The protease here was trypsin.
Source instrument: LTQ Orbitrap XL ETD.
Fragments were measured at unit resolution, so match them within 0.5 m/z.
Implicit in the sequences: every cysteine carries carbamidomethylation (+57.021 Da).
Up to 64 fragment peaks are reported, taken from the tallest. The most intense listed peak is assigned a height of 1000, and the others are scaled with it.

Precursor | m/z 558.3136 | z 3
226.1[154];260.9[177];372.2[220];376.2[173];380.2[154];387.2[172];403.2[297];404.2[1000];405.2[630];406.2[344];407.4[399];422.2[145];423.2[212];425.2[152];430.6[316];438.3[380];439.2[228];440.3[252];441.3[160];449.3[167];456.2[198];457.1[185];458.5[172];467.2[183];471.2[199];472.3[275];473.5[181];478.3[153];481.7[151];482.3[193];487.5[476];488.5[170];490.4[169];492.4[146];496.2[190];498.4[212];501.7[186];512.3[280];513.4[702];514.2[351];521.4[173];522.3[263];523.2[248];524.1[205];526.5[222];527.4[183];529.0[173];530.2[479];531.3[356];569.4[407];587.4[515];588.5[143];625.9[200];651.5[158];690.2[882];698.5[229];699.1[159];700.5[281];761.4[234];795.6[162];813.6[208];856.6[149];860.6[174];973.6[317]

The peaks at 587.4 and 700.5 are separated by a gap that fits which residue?
A difference of 113.1 is observed; it matches leucine or isoleucine (L/I), residue mass 113.1.

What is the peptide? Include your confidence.
YLEAGNIVLLNTPAGK
How sure: secure

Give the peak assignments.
{"372.2": "y4", "407.4": "y8^2+", "430.6": "b8^2+", "449.3": "a4", "487.5": "b9^2+", "513.4": "y10^2+", "587.4": "y6", "588.5": "y6 isotope", "651.5": "b12^2+", "699.1": "y14^2+", "700.5": "y7", "761.4": "b7", "813.6": "y8", "860.6": "b8", "973.6": "b9"}